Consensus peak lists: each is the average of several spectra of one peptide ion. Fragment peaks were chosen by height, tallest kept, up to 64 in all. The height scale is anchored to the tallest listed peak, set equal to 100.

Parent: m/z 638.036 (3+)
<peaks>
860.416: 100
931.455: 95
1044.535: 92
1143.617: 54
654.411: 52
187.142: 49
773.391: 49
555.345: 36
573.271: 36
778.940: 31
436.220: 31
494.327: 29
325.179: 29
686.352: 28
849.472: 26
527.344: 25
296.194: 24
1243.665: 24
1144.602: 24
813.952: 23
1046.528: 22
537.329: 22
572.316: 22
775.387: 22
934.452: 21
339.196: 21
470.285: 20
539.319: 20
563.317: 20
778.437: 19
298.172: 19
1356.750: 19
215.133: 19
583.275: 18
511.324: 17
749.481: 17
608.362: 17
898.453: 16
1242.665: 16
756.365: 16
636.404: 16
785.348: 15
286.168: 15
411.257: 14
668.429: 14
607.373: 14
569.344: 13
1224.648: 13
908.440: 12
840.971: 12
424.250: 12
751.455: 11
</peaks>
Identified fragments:
436.220 → y4
573.271 → y5
686.352 → y6
773.391 → y7
860.416 → y8
931.455 → y9
1044.535 → y10
1143.617 → y11
572.316 → y11(2+)
1242.665 → y12
778.437 → y15(2+)
813.952 → y16(2+)
849.472 → y17(2+)
215.133 → b2
286.168 → b3
756.365 → y7-17
1224.648 → y12-18
840.971 → y17-17(2+)
339.196 → b4-18
539.319 → b6-18
751.455 → b8-18
187.142 → a2
778.940 → y15(2+) M+1
1144.602 → y11 M+1
1243.665 → y12 M+1
Candidate peptides:
#1 TIAATVLVVLASSLHSMAK (confidence 99%)
PTMs: none; Monoisotopic mass: 1911.0863 Da; Intensity explained: 60%; Order not fixed by the main ion series: T1-I2, T5-L7, S16-K19

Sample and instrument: Sample source (organism): Zea mays. Which fragmentation method? CID.